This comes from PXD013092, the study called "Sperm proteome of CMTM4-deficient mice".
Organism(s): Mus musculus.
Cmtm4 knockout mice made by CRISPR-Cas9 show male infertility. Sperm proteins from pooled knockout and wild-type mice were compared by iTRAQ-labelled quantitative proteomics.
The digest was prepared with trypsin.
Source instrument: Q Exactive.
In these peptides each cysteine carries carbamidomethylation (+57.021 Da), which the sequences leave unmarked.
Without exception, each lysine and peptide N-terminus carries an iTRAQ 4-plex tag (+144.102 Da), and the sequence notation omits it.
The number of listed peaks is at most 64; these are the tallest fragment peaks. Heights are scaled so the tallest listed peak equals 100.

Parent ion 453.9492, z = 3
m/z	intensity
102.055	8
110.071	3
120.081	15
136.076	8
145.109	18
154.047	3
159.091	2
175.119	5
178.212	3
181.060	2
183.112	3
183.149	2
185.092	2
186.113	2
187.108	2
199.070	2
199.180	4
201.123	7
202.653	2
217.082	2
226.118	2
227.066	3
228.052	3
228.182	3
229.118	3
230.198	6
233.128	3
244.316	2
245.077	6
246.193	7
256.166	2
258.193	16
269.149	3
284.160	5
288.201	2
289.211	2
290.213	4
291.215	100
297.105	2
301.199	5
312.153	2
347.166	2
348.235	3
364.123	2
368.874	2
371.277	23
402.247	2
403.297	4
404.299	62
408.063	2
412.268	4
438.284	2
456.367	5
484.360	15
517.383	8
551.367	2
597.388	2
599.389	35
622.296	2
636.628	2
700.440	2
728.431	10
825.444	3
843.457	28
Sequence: LLLDEDLIK, probability 0.99
Formula: C57[13C]6H110N12[15N]2O18
Calculated mass: 1358.8265 Da
Intensity explained: 73%
Cleavages seen: 8 of 8
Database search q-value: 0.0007
Order taken from the database: none
Explained peaks:
m/z 291.215: y1
m/z 404.299: y2
m/z 599.389: b4
m/z 843.457: b6
m/z 371.277: b2
m/z 145.109: cleaved tag
m/z 258.193: b1
m/z 484.360: b3
m/z 728.431: b5
m/z 517.383: y3
m/z 102.055: Imm-E
m/z 201.123: internal LD-28
m/z 245.077: internal DE
m/z 230.198: a1
m/z 456.367: a3
m/z 227.066: internal DE-18
m/z 825.444: b6-18
m/z 229.118: internal LD
m/z 202.653: y2^2+
m/z 217.082: internal DE-28
m/z 700.440: a5